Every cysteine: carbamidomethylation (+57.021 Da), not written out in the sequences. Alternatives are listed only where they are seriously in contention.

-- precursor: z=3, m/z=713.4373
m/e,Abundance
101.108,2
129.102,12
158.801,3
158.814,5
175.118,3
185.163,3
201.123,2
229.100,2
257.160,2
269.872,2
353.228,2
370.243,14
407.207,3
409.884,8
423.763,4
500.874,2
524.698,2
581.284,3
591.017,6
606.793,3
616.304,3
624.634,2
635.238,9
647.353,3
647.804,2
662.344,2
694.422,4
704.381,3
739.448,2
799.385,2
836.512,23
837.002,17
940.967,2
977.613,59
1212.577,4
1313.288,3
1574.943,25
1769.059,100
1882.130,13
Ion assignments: 175.118 = y1, 739.448 = y13 2+, 1574.943 = y14, 1769.059 = y16, 1882.130 = y17, 257.160 = b2, 370.243 = b3, 101.108 = a1
Assignment: KQLPPPPPPIPPPRPLIQR, 90%
Molecular formula: C102H168N28O22
Monoisotopic mass: 2137.2888 Da
Cleavages seen: 5 of 18
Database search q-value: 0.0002
Protein: E3 ubiquitin-protein ligase RBBP6 (RBBP6, Q7Z6E9)
Species: Homo sapiens

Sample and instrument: The analysed material came from Homo sapiens. The study identifies interaction partners of the ER protein PDZD8 and of Protrudin (ZFYVE27) to characterise an ER–late endosome membrane contact site. Endogenous proteins were immunoprecipitated from crosslinked HCT116 cells with anti-PDZD8 or anti-Protrudin antibodies, or without antibody as control, in three biological replicates each, and analysed by label-free mass spectrometry. DSP-crosslinked HCT116 lysates; antibody pull-down on protein G magnetic beads, on-column trypsin digestion, C18 StageTips; 50 cm PepMap column, 140 min gradient, Q Exactive Plus, data-dependent top-10 HCD; MaxQuant/Andromeda peak lists. Experimental condition: strain: HCT116; material: cells; treatment: DSP crosslinking; extract: immunoprecipitation, on-bead tryptic digest. Digest: trypsin. The peptides were measured on Q Exactive Plus. Where isotope peaks gave a fragment's charge, it was converted to its singly charged m/z.